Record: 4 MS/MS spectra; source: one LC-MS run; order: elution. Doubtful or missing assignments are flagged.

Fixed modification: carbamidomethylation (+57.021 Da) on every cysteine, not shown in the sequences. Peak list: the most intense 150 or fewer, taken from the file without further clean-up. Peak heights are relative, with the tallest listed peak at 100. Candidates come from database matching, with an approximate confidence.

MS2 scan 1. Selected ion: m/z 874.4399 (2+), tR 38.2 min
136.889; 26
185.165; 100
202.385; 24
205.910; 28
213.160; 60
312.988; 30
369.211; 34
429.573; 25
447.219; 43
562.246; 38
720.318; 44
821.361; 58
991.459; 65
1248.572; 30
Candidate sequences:
#1 VISSIEQK(ac)TSADGNEK (90%)
Modified residues: acetylation on K8
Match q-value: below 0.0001
Annotation: 185.165 (a2); 213.160 (b2); 369.211 (b4-H2O); 447.219 (y4); 562.246 (y5); 720.318 (y7); 821.361 (y8); 991.459 (y9); 1248.572 (y11)

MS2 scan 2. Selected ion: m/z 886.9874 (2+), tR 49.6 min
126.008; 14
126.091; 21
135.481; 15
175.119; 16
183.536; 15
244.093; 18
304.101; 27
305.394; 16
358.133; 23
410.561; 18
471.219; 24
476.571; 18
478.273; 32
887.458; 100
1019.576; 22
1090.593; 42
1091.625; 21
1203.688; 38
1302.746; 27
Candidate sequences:
#1 DGANIVIAAK(ac)TAQPHPK (90%)
Modified residues: acetylation on K10
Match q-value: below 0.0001
Annotation: 126.091 (imm K(ac)-NH3); 244.093 (b3); 358.133 (b4); 471.219 (b5); 478.273 (y4); 1019.576 (y9); 1090.593 (y10); 1203.688 (y11); 1302.746 (y12)

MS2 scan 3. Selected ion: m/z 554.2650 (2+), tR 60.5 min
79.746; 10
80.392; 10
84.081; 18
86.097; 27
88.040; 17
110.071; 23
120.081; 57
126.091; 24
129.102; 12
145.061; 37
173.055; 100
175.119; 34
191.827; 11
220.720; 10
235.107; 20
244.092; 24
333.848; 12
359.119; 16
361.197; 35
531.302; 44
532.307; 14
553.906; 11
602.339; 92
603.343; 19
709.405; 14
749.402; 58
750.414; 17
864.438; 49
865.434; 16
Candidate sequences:
#1 DGADFAK(ac)WR (99%)
Modified residues: acetylation on K7
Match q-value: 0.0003
Annotation: 88.040 (a1); 120.081 (imm F); 126.091 (imm K(ac)-NH3); 145.061 (a2); 173.055 (b2); 175.119 (y1); 244.092 (b3); 359.119 (b4); 361.197 (y2); 531.302 (y3); 532.307 (y3 iso1); 602.339 (y4); 603.343 (y4 iso1); 749.402 (y5); 864.438 (y6); 865.434 (y6 iso1)

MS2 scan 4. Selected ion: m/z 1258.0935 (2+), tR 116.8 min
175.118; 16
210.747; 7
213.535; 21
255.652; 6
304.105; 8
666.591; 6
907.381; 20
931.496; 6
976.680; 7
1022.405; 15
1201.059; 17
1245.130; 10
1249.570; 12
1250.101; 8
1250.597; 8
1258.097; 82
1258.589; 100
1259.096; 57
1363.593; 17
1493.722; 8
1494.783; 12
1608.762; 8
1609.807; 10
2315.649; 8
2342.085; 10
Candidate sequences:
#1 DRTQQYDDLIDEFMK(ac)AITDR (60%)
#2 anything else (40%)
Annotation: 175.118 (y1); 907.381 (b7); 1022.405 (b8); 1249.570 (prec-NH3++); 1363.593 (b11); 1608.762 (y13)

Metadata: Source organism: Homo sapiens. Sample conditions: strain: SGBS; material: differentiating adipocytes (cells); treatment: adipogenic differentiation; extract: acetyl-lysine immunoaffinity enriched peptides. The proteins had been digested by trypsin. Recorded on Q Exactive HF.